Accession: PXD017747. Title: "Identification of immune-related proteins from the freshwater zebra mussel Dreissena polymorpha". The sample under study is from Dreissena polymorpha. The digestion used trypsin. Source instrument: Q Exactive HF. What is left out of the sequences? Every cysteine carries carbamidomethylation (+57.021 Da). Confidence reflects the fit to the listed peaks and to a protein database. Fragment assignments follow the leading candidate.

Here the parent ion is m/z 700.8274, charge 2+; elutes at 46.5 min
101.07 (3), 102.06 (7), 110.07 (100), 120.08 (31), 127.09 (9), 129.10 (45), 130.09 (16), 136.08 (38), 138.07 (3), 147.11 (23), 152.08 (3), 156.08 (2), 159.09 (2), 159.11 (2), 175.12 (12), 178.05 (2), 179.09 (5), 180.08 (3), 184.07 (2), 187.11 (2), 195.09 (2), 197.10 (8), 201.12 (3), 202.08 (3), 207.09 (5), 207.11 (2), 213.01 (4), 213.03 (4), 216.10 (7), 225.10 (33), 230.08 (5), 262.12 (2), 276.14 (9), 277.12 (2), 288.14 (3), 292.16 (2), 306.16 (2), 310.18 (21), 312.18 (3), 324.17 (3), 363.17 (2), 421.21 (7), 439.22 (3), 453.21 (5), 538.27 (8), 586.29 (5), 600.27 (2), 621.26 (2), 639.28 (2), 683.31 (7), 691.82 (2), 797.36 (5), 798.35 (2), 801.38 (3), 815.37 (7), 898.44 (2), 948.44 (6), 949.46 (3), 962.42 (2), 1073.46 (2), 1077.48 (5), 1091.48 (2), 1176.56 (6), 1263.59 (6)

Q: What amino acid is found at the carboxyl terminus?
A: K, lysine.

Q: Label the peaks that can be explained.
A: 147.11 (y1 +K) | 310.18 (y2 +Y) | 439.22 (y3 +E) | 586.29 (y4 +F) | 801.38 (y6 +TN) | 948.44 (y7 +F) | 1077.48 (y8 +E) | 1176.56 (y9 +V) | 1263.59 (y10 +S) | 225.10 (b2 +HS) | 324.17 (b3 +V) | 453.21 (b4 +E) | 600.27 (b5 +F) | 815.37 (b7 +TN) | 1091.48 (b9 +FE) | 129.10 (y1-18) | 130.09 (y1-17) | 292.16 (y2-18) | 421.21 (y3-18) | 207.09 (b2-18) | 306.16 (b3-18) | 683.31 (b6-18) | 797.36 (b7-18) | 798.35 (b7-17) | 1073.46 (b9-18) | 197.10 (a2) | 691.82 (prec-18(2+)) | 159.11 (SV-28 internal) | 187.11 (SV internal) | 216.10 (TN internal) | 262.12 (NF internal) | 277.12 (EF internal) | 363.17 (FTN internal) | 102.06 (immonium E) | 110.07 (immonium H) | 120.08 (immonium F) | 136.08 (immonium Y)

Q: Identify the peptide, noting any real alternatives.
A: HSVEFTNFEYK
Confidence: 0.99

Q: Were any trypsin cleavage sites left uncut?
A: No missed sites.